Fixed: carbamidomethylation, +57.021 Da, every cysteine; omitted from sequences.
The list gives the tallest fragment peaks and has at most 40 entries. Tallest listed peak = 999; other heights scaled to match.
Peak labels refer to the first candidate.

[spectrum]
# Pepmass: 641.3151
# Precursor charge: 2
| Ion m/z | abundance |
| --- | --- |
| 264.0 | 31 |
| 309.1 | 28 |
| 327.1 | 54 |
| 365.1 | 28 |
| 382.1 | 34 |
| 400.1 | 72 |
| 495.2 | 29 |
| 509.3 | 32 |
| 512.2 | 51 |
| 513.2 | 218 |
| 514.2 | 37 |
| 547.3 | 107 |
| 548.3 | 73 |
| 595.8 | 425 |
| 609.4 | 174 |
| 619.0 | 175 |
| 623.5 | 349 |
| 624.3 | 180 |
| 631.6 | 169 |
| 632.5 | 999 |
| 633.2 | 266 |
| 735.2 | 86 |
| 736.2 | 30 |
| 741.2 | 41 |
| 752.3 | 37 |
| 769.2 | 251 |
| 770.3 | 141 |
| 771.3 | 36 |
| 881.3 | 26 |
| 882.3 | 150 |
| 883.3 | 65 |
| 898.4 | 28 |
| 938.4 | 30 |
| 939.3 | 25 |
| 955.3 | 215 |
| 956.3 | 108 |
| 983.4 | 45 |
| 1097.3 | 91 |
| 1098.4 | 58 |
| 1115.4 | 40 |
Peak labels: 632.5: precursor-H2O++; 633.2: precursor-NH3++; 769.2: b6; 513.2: y4; 955.3: y8; 882.3: b7; 956.3: y8 isotope; 1097.3: b9; 400.1: y3; 883.3: b7 isotope; 1098.4: b9 isotope; 327.1: b2; 512.2: b4; 983.4: b8; 741.2: a6; 514.2: y4 isotope; 382.1: y3-H2O; 938.4: y8-NH3; 898.4: y7; 309.1: b2-H2O; 881.3: y7-NH3
Top candidate: CR[Label:13C(6)15N(4)]GQQEITNR[Label:13C(6)15N(4)] (confident)
Mods: a heavy SILAC label on R2 and a heavy SILAC label on R10
Precursor error: -0.2 ppm
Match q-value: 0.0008
Protein match: Interferon-induced GTP-binding protein Mx2 (MX2, P20592)
Order not shown by the fragments: C1-R2, Q5-E6

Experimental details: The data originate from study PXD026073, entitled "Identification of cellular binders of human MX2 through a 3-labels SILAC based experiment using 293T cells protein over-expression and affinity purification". Species sampled: Homo sapiens. Sample conditions: strain: 293T; material: cell lysate; extract: streptavidin affinity purification. The peptides result from digestion with trypsin. Instrument for these spectra: LTQ Orbitrap Velos. Fragment masses are of low resolution, good to about 0.5 m/z.